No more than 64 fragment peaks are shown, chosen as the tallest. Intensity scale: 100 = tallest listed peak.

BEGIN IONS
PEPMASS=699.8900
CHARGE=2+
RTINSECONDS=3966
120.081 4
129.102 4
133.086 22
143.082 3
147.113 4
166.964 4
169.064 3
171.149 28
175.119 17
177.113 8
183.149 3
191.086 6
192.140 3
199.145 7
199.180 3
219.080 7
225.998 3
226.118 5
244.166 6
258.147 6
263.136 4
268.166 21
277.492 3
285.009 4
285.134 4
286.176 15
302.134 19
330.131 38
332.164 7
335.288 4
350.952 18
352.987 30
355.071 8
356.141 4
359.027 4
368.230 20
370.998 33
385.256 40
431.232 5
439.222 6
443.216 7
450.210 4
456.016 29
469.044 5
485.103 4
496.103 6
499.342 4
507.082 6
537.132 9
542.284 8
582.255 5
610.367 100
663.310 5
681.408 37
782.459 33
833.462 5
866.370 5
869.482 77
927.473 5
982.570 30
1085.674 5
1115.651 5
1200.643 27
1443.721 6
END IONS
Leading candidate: VVSMLSTAPQPIR, 0.99
Formula: C61H107N17O18S
Theoretical neutral mass: 1397.7701 Da
Precursor mass error: -3.3 ppm
Organism: Homo sapiens
Observed mass: 1397.765 Da
Peak assignments:
y1 +R: 175.12
y3 +PI: 385.26
y5 +PQ: 610.37
y6 +A: 681.41
y7 +T: 782.46
y8 +S: 869.48
y9 +L: 982.57
y11 +SM: 1200.64
b2 +VV: 199.15
b3 +S: 286.18
y3-NH3: 368.23
b3-H2O: 268.17
a2: 171.15
int SM-CO: 191.09
int SM: 219.08
int PQ: 226.12
int SML: 332.16
int VSML: 431.23

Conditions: The sample was sourced from Homo sapiens. The fragmentation method was HCD.